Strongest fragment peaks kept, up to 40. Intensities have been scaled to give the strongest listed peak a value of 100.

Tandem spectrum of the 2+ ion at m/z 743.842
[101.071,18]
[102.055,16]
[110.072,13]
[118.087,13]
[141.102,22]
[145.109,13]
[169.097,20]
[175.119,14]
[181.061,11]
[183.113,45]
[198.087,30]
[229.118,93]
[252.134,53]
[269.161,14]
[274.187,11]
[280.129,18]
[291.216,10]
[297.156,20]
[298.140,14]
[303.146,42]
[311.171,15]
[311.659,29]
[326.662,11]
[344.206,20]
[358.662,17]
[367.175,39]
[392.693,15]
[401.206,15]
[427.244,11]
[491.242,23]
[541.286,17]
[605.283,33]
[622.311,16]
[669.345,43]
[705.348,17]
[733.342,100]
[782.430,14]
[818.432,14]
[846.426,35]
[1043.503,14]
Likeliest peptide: (+144.10)-AQM(+15.99)NQIQS(+79.97)VEV 99%
Elemental formula: C55[13C]3H100N16[15N]O24PS
Theoretical neutral mass: 1485.6656 Da
Backbone bonds with an ion: 6 of 10
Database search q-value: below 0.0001
Organism: Mus musculus
Neutral mass: 1485.669 Da
Residues whose order the peaks leave open: A1-Q2, Q7-E10
Marked peaks: 118.09: y1+, 344.21: b2+, 491.24: b3+, 605.28: b4+, 733.34: b5+, 846.43: b6+, 229.12: y2-H2O+, 427.24: b3-CH4SO+, 541.29: b4-CH4SO+, 669.35: b5-CH4SO+, 782.43: b6-CH4SO+, 1043.50: b8-H3PO4+, 705.35: a5+, 818.43: a6+, 101.07: imm Q, 102.06: imm E, 145.11: whole tag

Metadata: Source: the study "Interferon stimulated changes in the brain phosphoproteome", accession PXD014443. The sample derives from Mus musculus. The digest was prepared with trypsin. MS instrument: Q Exactive.